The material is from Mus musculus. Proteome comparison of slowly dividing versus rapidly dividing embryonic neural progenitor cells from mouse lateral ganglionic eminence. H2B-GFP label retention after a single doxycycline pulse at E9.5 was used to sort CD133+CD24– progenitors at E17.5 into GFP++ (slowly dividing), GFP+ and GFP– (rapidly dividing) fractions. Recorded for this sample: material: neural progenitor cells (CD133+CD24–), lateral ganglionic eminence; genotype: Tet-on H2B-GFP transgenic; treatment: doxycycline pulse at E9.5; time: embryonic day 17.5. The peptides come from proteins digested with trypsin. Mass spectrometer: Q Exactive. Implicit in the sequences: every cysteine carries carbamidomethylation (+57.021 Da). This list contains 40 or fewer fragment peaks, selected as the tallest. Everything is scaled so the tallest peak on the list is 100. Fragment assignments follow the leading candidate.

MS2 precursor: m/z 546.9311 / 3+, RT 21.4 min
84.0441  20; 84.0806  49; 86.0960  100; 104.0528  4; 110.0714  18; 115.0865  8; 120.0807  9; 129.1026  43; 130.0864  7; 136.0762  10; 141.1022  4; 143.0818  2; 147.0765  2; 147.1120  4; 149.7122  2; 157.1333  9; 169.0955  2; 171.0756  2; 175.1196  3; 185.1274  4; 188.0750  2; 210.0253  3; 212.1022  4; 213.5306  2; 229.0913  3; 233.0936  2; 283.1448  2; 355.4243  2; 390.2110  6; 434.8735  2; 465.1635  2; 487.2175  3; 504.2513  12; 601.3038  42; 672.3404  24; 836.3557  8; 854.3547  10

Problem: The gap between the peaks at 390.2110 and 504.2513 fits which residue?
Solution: The two peaks differ by 114.0403; this matches asparagine (N), residue mass 114.0429.

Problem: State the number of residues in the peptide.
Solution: The peptide has 15 residues.

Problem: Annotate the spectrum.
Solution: 175.1196 is y1 +R | 390.2110 is y4 +AGS | 504.2513 is y5 +N | 601.3038 is y6 +P | 672.3404 is y7 +A | 229.0913 is b2 +NN | 854.3547 is b7 | 141.1022 is internal AP-CO | 157.1333 is internal IA-CO | 169.0955 is internal AP | 185.1274 is internal IA | 212.1022 is internal PN | 86.0960 is imm(L/I) | 110.0714 is imm(H)

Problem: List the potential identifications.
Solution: NNIHCNTIAPNAGSR, probability 99%

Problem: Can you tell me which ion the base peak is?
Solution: m/z 86.0960 represents imm(L/I), namely the immonium ion of leucine or isoleucine.

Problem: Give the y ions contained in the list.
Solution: y1, y4, y5, y6 and y7.